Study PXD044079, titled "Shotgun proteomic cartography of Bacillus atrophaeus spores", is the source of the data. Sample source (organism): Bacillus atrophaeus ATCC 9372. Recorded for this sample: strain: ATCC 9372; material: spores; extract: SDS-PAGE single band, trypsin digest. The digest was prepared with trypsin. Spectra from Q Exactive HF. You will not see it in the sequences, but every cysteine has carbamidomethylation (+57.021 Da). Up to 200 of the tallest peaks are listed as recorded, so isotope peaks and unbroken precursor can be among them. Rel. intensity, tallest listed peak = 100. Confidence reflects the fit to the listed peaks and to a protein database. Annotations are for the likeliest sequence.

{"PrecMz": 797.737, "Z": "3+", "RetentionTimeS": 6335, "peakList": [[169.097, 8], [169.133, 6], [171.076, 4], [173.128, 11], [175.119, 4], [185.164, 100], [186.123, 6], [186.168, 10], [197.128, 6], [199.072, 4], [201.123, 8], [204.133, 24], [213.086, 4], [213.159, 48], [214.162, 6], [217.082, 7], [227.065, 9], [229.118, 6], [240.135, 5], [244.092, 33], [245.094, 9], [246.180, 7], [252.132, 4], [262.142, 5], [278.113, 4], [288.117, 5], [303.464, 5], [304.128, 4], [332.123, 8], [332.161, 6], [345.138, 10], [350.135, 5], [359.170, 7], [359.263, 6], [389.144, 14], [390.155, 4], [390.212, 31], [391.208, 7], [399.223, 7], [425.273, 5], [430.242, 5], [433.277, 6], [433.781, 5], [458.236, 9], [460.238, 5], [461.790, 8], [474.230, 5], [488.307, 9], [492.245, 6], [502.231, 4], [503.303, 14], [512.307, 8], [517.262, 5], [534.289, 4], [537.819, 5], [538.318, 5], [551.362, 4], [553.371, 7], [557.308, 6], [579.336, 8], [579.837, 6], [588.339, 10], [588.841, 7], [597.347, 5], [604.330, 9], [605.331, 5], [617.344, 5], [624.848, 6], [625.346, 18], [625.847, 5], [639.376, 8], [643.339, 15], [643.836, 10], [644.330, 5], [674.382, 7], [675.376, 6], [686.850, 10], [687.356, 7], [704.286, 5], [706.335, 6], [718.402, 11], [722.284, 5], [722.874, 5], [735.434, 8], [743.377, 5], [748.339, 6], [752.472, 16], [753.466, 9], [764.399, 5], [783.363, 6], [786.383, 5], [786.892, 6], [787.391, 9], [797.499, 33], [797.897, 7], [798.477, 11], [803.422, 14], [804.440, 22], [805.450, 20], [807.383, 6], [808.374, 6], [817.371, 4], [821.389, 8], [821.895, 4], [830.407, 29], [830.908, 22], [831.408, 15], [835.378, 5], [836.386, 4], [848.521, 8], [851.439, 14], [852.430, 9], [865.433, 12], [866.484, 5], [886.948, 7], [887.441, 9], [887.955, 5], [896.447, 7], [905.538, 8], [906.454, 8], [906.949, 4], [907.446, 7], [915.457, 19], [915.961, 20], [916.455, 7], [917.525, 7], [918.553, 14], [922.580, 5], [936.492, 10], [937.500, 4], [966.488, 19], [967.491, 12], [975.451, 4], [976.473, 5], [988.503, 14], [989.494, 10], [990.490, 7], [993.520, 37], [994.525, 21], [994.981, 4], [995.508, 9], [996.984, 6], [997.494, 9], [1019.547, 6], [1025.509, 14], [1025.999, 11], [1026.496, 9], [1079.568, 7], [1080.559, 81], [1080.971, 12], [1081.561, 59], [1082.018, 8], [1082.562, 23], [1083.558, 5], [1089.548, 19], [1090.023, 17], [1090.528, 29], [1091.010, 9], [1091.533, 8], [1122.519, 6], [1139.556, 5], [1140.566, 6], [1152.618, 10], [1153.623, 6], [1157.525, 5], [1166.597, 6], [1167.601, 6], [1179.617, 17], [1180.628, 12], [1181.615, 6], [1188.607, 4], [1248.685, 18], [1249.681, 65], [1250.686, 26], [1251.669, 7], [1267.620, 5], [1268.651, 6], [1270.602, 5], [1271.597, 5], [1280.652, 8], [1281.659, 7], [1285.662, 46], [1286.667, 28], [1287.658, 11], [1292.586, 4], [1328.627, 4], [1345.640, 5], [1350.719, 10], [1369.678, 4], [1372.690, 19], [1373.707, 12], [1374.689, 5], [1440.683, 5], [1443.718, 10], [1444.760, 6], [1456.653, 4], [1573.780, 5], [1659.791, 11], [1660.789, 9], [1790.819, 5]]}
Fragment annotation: {"204.13": "y2", "390.21": "y3", "503.30": "y4", "764.40": "y6", "851.44": "y7", "988.50": "y8", "1089.55": "y9", "1188.61": "y10", "1285.66": "y11", "643.34": "y11++", "1372.69": "y12", "686.85": "y12++", "1443.72": "y13", "786.89": "y14++", "1659.79": "y15", "830.41": "y15++", "886.95": "y16++", "915.46": "y17++", "996.98": "y18++", "1025.51": "y19++", "1090.02": "y20++", "1139.56": "y21++", "213.16": "b2", "399.22": "b4", "186.12": "y2-H2O", "1268.65": "y11-NH3", "906.45": "y17-H2O++", "185.16": "a2", "278.11": "internal-GYG", "288.12": "internal-SEA", "332.12": "internal-EGY-H2O", "350.14": "internal-EGY", "186.17": "a2 isotope", "214.16": "b2 isotope", "643.84": "y11++ isotope", "687.36": "y12++ isotope", "787.39": "y14++ isotope", "830.91": "y15++ isotope", "831.41": "y15++ 2nd isotope", "906.95": "y17-H2O++ isotope", "907.45": "y17-H2O++ 2nd isotope", "915.96": "y17++ isotope", "916.46": "y17++ 2nd isotope", "997.49": "y18++ isotope", "1090.53": "y20++ isotope", "1286.67": "y11 isotope", "1660.79": "y15 isotope"}
Candidate: LVEGYGLSEASPVTHSNFLWGK
Est. probability: 0.99
Not ruled out: none
Elemental formula: C110H163N27O33; Bond coverage: 19 of 21; Protein match: Long-chain-fatty-acid--CoA ligase (BATR1942_12040, A0ABM5M014); Protein positions: 351-372; Precursor neutral mass: 2390.189 Da
Further peaks fit a co-eluting peptide: VPFNVWYSETSLYENGKIDK, charge 3, m/z 797.06; its peaks: b2 197.13, b4 458.24, b5 557.31, y6 674.38, y7 803.42, y8 966.49, y9 1079.57, b9 1122.52, y10 1166.60